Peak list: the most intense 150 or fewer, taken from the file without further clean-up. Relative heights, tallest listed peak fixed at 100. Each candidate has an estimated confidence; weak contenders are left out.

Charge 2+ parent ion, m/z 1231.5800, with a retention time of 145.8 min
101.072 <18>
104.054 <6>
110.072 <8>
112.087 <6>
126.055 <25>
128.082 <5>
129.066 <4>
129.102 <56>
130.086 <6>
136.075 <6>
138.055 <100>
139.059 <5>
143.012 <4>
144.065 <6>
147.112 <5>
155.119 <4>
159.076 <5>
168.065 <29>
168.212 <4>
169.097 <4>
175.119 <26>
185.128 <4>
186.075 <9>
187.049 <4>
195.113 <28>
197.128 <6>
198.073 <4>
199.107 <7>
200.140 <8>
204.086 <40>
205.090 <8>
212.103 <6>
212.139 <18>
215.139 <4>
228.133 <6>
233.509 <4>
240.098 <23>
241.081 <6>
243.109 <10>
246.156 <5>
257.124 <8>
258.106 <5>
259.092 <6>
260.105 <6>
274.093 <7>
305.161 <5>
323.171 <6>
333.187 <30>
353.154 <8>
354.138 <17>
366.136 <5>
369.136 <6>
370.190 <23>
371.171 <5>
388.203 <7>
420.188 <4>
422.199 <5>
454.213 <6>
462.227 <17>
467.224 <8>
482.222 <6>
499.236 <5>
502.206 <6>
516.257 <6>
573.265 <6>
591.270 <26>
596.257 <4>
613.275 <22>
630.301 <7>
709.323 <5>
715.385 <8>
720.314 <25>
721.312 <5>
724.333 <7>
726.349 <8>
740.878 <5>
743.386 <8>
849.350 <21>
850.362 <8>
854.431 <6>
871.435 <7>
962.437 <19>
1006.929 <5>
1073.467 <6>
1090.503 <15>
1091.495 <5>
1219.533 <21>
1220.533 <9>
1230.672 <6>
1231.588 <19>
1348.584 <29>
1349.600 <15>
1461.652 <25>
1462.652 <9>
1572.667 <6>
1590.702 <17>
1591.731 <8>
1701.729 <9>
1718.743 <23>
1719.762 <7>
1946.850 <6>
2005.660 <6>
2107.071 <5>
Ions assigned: immonium Q 101.072; immonium M 104.054; immonium R-NH3 112.087; y1 175.119; y2 246.156; y3 333.187; b3-H2O 370.190; b3-NH3 371.171; b3 388.203; y4 462.227; b4-NH3 499.236; internal MQQN 502.206; b4 516.257; y5-H2O 573.265; y5 591.270; b5-NH3 613.275; b5 630.301; a6 715.385; y6 720.314; y6 iso1 721.312; b6-NH3 726.349; b6 743.386; y7 849.350; b7-NH3 854.431; b7 871.435; y8 962.437; y9-NH3 1073.467; y9 1090.503; y10 1219.533; y10 iso1 1220.533; y11 1348.584; y12 1461.652; y12 iso1 1462.652; y13-H2O 1572.667; y13 1590.702; y14-NH3 1701.729; y14 1718.743
Candidates: {"KMQQNIQELEEQLEEEESAR via the M+1 peak": 0.90}
Elemental formula: C100H165N29O41S; Backbone bonds with an ion: 17 of 19; Protein: Myosin-9 (MYH9, P35579)

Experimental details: Taxonomy: Homo sapiens. Sample details: strain: HUVEC (primary human umbilical vein endothelial cells); material: endothelial cells; treatment: interleukin 1-beta; extract: cytoplasmic fraction; method: Q Exactive, data-dependent acquisition, label-free. Cleavage enzyme: trypsin. Fragmented by HCD.